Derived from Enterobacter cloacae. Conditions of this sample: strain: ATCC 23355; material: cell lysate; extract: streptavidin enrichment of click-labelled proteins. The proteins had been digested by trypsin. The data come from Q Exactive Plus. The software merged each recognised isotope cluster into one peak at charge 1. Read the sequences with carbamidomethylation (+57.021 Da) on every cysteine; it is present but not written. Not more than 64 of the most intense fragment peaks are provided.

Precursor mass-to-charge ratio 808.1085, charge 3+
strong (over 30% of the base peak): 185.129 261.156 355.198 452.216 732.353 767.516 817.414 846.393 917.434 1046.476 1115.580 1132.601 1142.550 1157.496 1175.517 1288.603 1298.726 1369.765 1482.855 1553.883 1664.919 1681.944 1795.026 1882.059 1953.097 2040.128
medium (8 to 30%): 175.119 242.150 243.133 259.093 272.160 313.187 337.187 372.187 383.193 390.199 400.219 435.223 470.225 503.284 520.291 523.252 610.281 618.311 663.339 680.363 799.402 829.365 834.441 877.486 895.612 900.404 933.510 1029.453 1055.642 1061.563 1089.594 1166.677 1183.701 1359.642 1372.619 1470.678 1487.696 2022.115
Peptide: (-17.03)-QGTLSASLQAIADQCKPVVVVVR, 99%
Calculated monoisotopic mass: 2421.3050 Da; Mass error: -0.5 ppm; Intensity explained: 50%; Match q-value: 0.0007; Protein: Phage tail sheath protein (HWQ14_08380, A0A7H8UCX9); Position in protein: 63-85; Taxon: Enterobacter cloacae
Explained peaks:
y1+ 175.119
internal-AI 185.129
internal-LQ 242.150
internal-GTL 272.160
internal-LQA 313.187
a4+ 355.198
b4+ 383.193
internal-ASLQ 400.219
b5-H2O+ 452.216
b5+ 470.225
b6-H2O+ 523.252
b7-H2O+ 610.281
y7+ 767.516
y8+ 895.612
y9+ 1055.642
y10-NH3+ 1166.677
y10+ 1183.701
y11+ 1298.726
y12+ 1369.765
y13+ 1482.855
y14+ 1553.883
y15-NH3+ 1664.919
y15+ 1681.944
y16+ 1795.026
y17+ 1882.059
y18+ 1953.097
y19-H2O+ 2022.115
y19+ 2040.128